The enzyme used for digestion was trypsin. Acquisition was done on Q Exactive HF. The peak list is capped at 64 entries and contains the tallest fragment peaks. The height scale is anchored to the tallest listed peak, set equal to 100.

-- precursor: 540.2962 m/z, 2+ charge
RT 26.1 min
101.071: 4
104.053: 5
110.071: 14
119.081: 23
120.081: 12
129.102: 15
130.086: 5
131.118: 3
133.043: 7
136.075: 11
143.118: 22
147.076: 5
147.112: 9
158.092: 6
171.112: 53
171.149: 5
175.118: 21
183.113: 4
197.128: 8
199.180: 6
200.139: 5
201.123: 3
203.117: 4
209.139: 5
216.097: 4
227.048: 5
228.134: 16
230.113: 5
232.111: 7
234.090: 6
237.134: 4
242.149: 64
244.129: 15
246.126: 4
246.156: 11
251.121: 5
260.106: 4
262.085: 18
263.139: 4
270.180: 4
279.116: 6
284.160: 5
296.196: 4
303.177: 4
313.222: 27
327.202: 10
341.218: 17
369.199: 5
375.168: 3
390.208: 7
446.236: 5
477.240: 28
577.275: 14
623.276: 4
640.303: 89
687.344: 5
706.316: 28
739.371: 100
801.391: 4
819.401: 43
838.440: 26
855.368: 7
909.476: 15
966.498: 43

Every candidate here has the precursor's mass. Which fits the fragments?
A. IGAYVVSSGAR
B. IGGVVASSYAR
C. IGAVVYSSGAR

The answer is IGAVVYSSGAR, option C. Matched b and y ion counts: 10 for A, 7 for B and 13 for C.

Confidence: very high, 99%
Fragment matches: imm. Y = 136.075 | a2 = 143.118 | y1-NH3 = 158.092 | b2 = 171.112 | y1 = 175.118 | internal SGA = 216.097 | internal GAV = 228.134 | b3 = 242.149 | y2 = 246.156 | internal VY = 263.139 | internal AVV = 270.180 | y3 = 303.177 | a4 = 313.222 | internal GAVV = 327.202 | b4 = 341.218 | y4 = 390.208 | y9-H2O 2+ = 446.236 | y5 = 477.240 | y6-NH3 = 623.276 | y6 = 640.303 | y7 = 739.371 | y8 = 838.440 | y9 = 909.476 | y10 = 966.498